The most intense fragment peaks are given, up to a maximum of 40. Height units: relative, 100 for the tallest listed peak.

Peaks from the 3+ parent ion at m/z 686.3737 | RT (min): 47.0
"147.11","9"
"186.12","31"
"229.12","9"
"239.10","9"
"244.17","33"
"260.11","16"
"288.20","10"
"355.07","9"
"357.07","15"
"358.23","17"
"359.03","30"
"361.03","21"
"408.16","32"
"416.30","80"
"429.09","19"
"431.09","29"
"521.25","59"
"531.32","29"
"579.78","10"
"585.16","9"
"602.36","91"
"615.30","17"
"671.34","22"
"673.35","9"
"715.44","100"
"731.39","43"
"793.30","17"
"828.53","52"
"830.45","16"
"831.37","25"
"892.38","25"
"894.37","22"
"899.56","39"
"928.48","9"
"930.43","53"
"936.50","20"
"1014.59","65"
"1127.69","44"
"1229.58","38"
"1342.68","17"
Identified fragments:
* 147.11 = y(1) +K
* 416.30 = y(3) +IR
* 531.32 = y(4) +D
* 602.36 = y(5) +A
* 715.44 = y(6) +L
* 358.23 = y(6)++
* 828.53 = y(7) +L
* 899.56 = y(8) +A
* 1014.59 = y(9) +D
* 1127.69 = y(10) +I
* 936.50 = y(16)++
* 186.12 = b(2) +GK
* 671.34 = b(6)
* 831.37 = b(7) +C[Carbamidomethyl]
* 930.43 = b(8) +V
* 579.78 = b(10)++ +ID
* 1229.58 = b(11) +A
* 615.30 = b(11)++
* 1342.68 = b(12) +L
* 229.12 = int. EV
* 260.11 = int. VC[Carbamidomethyl]
Sequence: GKQEEVC[Carbamidomethyl]VIDALLADIRK
Conf.: confident, 99%
Runners-up: none close
Molecular formula: C88H153N25O29S; Calculated mass: 2056.0987 Da; Precursor error: +0.3 ppm; Share of listed intensity explained: 65%; Source protein: Inverted formin-2 (INF2, Q27J81); Taxon: Homo sapiens; Precursor neutral mass: 2056.099 Da; Order not shown by the fragments: G1-K2, Q3-V6, I16-R17

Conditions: The biological source of the sample is Homo sapiens. Experimental condition: run type: fraction series; strain: Hep3B; material: cells; health: hepatocellular carcinoma; method: Q Exactive, data-dependent LC-MS/MS; fraction: fraction 10. Fragment ions were generated by HCD.